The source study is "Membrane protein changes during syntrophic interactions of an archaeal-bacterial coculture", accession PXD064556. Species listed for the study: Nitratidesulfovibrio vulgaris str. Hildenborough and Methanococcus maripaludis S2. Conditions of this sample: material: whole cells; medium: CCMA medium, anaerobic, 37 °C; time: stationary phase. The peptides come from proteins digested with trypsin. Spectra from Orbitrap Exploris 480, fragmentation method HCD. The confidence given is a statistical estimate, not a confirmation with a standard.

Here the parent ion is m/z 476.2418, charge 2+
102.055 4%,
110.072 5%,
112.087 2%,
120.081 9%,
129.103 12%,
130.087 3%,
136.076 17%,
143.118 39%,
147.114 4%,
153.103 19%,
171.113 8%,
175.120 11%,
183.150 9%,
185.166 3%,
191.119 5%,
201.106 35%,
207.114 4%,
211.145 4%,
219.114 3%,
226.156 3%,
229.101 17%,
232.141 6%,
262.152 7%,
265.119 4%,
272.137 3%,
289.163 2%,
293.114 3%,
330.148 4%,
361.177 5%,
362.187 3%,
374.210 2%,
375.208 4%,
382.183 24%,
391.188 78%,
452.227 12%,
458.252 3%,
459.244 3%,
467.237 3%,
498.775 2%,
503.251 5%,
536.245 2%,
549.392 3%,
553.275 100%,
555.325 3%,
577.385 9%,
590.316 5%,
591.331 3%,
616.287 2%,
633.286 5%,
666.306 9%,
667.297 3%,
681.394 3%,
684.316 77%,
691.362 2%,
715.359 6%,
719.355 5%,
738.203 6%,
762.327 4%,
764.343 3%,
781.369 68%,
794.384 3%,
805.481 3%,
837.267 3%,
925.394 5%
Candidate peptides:
- GLPMTYNR [99%]
PTMs: none | Calculated monoisotopic mass: 950.4644 Da | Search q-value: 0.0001 | Protein match: Argininosuccinate lyase (argH, Q72D36) | Protein's organism: Nitratidesulfovibrio vulgaris | Observed mass: 950.469 Da
Labelled peaks: 175.120 (y1), 289.163 (y2), 452.227 (y3), 553.275 (y4), 684.316 (y5), 781.369 (y6), 391.188 (y6²⁺), 171.113 (b2), 272.137 (y2-NH3), 536.245 (y4-NH3), 666.306 (y5-H2O), 764.343 (y6-NH3), 382.183 (y6-H2O²⁺), 153.103 (b2-H2O), 143.118 (a2), 467.237 (parent-H2O²⁺), 183.150 (LP-CO internal), 201.106 (PM-CO internal), 211.145 (LP internal), 229.101 (PM internal), 265.119 (TY internal), 330.148 (PMT internal), 112.087 (Imm-R-NH3), 136.076 (Imm-Y)